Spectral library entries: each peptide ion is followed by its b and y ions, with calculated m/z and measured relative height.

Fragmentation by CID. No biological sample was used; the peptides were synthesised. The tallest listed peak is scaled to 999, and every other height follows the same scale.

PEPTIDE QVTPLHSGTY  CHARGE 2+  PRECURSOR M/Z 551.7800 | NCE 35
182.081: 220 [y1]
228.134: 170 [b2]
283.129: 90 [y2]
329.182: 90 [b3]
340.150: 20 [y3]
387.693: 999 [y7²⁺]
410.719: 20 [b8²⁺]
427.182: 100 [y4]
438.217: 310 [y8²⁺]
461.243: 110 [b9²⁺]
564.241: 180 [y5]
676.378: 40 [b6]
677.325: 50 [y6]
774.378: 849 [y7]
820.431: 10 [b8]
875.426: 669 [y8]
921.479: 30 [b9]

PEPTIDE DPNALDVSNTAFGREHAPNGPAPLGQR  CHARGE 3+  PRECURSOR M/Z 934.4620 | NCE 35
327.130: 43 [b3]
398.167: 128 [b4]
503.775: 64 [y10²⁺]
511.251: 128 [b5]
539.294: 64 [y11²⁺]
570.336: 64 [y5]
607.823: 43 [y12²⁺]
626.278: 106 [b6]
641.373: 21 [y6]
672.344: 43 [y13²⁺]
725.346: 128 [b7]
729.852: 43 [b14²⁺]
738.426: 85 [y7]
750.395: 43 [y14²⁺]
778.906: 191 [y15²⁺]
794.374: 21 [b15²⁺]
795.447: 106 [y8]
812.378: 64 [b8]
852.440: 170 [y16²⁺]
862.903: 213 [b16²⁺]
887.958: 64 [y17²⁺]
898.422: 787 [b17²⁺]
909.490: 43 [y9]
926.421: 64 [b9]
946.948: 43 [b18²⁺]
995.504: 213 [y19²⁺]
1003.969: 64 [b19²⁺]
1006.543: 595 [y10]
1032.480: 43 [b20²⁺]
1039.020: 659 [y20²⁺]
1077.580: 149 [y11]
1081.006: 64 [b21²⁺]
1088.554: 617 [y21²⁺]
1098.506: 43 [b11]
1116.525: 43 [b22²⁺]
1146.067: 999 [y22²⁺]
1165.051: 21 [b23²⁺]
1202.609: 702 [y23²⁺]
1214.639: 43 [y12]
1221.594: 43 [b24²⁺]
1238.128: 383 [y24²⁺]
1245.575: 21 [b12]
1295.149: 106 [y25²⁺]
1302.596: 21 [b13]
1314.134: 64 [b26²⁺]

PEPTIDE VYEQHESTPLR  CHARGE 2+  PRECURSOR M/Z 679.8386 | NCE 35
263.139: 140 [b2]
288.203: 20 [y2]
385.256: 460 [y3]
392.182: 120 [b3]
393.674: 40 [b6²⁺]
420.222: 340 [y7²⁺]
437.190: 20 [b7²⁺]
484.251: 130 [y8²⁺]
486.303: 340 [y4]
520.240: 90 [b4]
536.241: 30 [b9²⁺]
548.773: 410 [y9²⁺]
573.336: 999 [y5]
592.783: 90 [b10²⁺]
630.304: 949 [y10²⁺]
657.299: 759 [b5]
702.378: 939 [y6]
786.342: 579 [b6]
839.437: 989 [y7]
873.374: 190 [b7]
967.496: 360 [y8]
974.421: 250 [b8]
1071.474: 10 [b9]
1096.538: 300 [y9]
1184.558: 230 [b10]

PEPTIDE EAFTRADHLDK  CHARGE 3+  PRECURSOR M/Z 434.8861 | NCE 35
147.113: 160 [y1]
201.087: 80 [b2]
256.645: 559 [y4²⁺]
262.140: 70 [y2]
303.156: 50 [b5²⁺]
314.158: 160 [y5²⁺]
338.674: 60 [b6²⁺]
348.155: 30 [b3]
349.677: 90 [y6²⁺]
375.224: 230 [y3]
396.188: 80 [b7²⁺]
427.728: 999 [y7²⁺]
449.203: 20 [b4]
464.717: 20 [b8²⁺]
478.251: 470 [y8²⁺]
512.283: 200 [y4]
521.259: 30 [b9²⁺]
551.786: 410 [y9²⁺]
578.773: 460 [b10²⁺]
587.304: 260 [y10²⁺]
605.304: 10 [b5]
627.310: 130 [y5]
676.341: 60 [b6]
698.347: 40 [y6]

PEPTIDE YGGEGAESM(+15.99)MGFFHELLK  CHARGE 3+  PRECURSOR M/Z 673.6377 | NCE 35
221.092: 60 [b2]
260.197: 20 [y2]
278.114: 40 [b3]
320.195: 10 [y5²⁺]
373.281: 20 [y3]
393.729: 20 [y6²⁺]
407.156: 90 [b4]
464.178: 20 [b5]
467.263: 20 [y7²⁺]
495.774: 40 [y8²⁺]
502.324: 40 [y4]
535.215: 30 [b6]
561.294: 40 [y9²⁺]
634.812: 30 [y10²⁺]
639.382: 60 [y5]
664.257: 220 [b7]
678.328: 20 [y11²⁺]
742.849: 230 [y12²⁺]
751.289: 10 [b8]
759.295: 190 [b14²⁺]
778.368: 180 [y13²⁺]
786.451: 50 [y6]
806.879: 999 [y14²⁺]
823.816: 20 [b15²⁺]
871.400: 180 [y15²⁺]
880.358: 40 [b16²⁺]
898.325: 30 [b9]
899.911: 709 [y16²⁺]
928.421: 629 [y17²⁺]
933.519: 50 [y7]
936.900: 20 [b17²⁺]
990.541: 40 [y8]
1086.387: 20 [b11]
1121.581: 20 [y9]
1355.649: 10 [y11]

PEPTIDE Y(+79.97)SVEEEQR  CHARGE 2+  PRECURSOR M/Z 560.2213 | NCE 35
175.119: 60 [y1]
303.178: 380 [y2]
331.069: 150 [b2]
395.190: 70 [y6²⁺]
430.137: 120 [b3]
432.220: 470 [y3]
438.707: 20 [y7²⁺]
688.223: 170 [b5]
690.305: 999 [y5]
789.374: 350 [y6]
817.265: 80 [b6]
876.406: 70 [y7]
945.324: 110 [b7]